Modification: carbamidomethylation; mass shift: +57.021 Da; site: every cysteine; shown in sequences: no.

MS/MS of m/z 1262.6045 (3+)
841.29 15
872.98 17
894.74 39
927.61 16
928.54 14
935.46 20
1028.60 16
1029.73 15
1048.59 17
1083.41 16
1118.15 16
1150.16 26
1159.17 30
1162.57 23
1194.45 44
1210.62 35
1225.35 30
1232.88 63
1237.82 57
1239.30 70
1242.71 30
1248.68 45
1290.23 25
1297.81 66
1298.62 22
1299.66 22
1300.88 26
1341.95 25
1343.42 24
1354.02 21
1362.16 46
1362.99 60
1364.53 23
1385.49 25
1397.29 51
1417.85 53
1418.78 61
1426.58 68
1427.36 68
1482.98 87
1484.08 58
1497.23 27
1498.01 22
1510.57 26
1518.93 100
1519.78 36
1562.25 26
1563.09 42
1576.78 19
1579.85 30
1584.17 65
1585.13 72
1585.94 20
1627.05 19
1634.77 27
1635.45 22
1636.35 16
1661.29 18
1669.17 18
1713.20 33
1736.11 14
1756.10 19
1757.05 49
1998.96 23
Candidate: none found
Precursor neutral mass: 3784.792 Da

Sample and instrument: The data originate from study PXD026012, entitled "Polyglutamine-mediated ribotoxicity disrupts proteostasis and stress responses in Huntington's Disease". Species listed for the study: Homo sapiens and Mus musculus. Conditions of this sample: method: CID, ion trap MS/MS peak list (MaxQuant). Protein digestion was performed with trypsin. Fragment m/z values are accurate only to about 0.5.